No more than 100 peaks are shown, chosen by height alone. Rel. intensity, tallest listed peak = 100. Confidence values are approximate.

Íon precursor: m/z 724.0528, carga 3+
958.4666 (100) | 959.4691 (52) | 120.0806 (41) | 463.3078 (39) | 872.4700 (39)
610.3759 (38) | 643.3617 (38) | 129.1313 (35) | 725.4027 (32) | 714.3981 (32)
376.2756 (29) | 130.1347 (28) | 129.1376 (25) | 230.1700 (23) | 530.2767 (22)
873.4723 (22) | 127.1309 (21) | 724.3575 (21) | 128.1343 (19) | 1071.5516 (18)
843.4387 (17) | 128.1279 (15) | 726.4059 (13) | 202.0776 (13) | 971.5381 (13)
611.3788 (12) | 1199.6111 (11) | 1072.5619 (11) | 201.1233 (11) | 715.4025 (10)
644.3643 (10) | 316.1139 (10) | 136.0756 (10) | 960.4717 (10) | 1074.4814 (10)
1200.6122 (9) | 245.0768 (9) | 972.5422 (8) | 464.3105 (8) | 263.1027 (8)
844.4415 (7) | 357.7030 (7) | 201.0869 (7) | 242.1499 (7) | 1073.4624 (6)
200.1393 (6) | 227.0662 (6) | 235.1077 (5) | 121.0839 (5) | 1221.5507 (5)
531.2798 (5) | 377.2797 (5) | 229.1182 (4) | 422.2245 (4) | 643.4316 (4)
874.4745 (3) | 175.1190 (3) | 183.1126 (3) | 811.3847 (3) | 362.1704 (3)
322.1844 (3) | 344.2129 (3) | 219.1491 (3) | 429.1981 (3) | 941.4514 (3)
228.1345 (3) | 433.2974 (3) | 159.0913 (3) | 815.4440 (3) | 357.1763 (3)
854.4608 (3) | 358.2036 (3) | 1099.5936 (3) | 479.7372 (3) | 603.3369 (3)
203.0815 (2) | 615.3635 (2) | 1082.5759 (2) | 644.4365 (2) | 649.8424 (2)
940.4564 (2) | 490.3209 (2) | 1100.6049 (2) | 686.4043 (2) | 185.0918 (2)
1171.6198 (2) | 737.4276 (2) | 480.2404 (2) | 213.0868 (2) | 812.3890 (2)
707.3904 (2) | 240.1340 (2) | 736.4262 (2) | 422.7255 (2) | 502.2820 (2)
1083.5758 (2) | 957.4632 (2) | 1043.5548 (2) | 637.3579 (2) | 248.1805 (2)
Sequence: [TMT6plex]-NGELAEDIQVFDFSK[TMT6plex]
How sure: 99%
Also possible: -
Precursor error: +0.3 ppm
Share of listed intensity explained: 83%
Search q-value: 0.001
Protein match: ABC transporter ATPase (EU348_13310, A0A411DP08)
Residues: 125-139
Peak labels: 120.0806 immonium F; 121.0839 immonium F 13C; 127.1309 reporter; 128.1279 reporter; 128.1343 reporter; 129.1313 reporter; 129.1376 reporter; 130.1347 reporter; 200.1393 internal-QV-CO; 201.0869 internal-AE; 201.1233 internal-DI-CO; 227.0662 internal-ED-H2O; 228.1345 internal-QV; 229.1182 internal-DI; 230.1700 tag ion; 235.1077 internal-FS; 242.1499 internal-IQ; 245.0768 internal-ED; 263.1027 internal-FD; 316.1139 internal-AED; 344.2129 b1+; 357.1763 internal-DIQ; 362.1704 internal-VFD; 376.2756 y1+; 377.2797 y1+ 13C; 429.1981 internal-LAED; 463.3078 y2+; 464.3105 y2+ 13C; 502.2820 a3+; 530.2767 b3+; 531.2798 b3+ 13C; 610.3759 y3+; 611.3788 y3+ 13C; 615.3635 a4+; 643.3617 b4+; 644.3643 b4+ 13C; 686.4043 a5+; 707.3904 y4-H2O+; 714.3981 b5+; 715.4025 b5+ 13C; 815.4440 a6+; 843.4387 b6+; 844.4415 b6+ 13C; 854.4608 y5-H2O+; 872.4700 y5+; 873.4723 y5+ 13C; 874.4745 y5+ 13C2; 940.4564 b7-H2O+; 958.4666 b7+; 959.4691 b7+ 13C; 960.4717 b7+ 13C2; 971.5381 y6+; 972.5422 y6+ 13C; 1043.5548 a8+; 1071.5516 b8+; 1072.5619 b8+ 13C; 1082.5759 y7-NH3+; 1083.5758 y7-NH3+ 13C; 1099.5936 y7+; 1100.6049 y7+ 13C; 1171.6198 a9+; 1199.6111 b9+; 1200.6122 b9+ 13C

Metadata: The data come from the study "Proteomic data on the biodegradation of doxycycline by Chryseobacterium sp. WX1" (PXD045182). The sample material stems from Chryseobacterium sp. P567. The sample: strain: WX1; material: cells; time: 24 h; medium: doxycycline degradation medium. The enzyme used for digestion was trypsin. Precursors were fragmented using HCD; instrument: Orbitrap Exploris 480.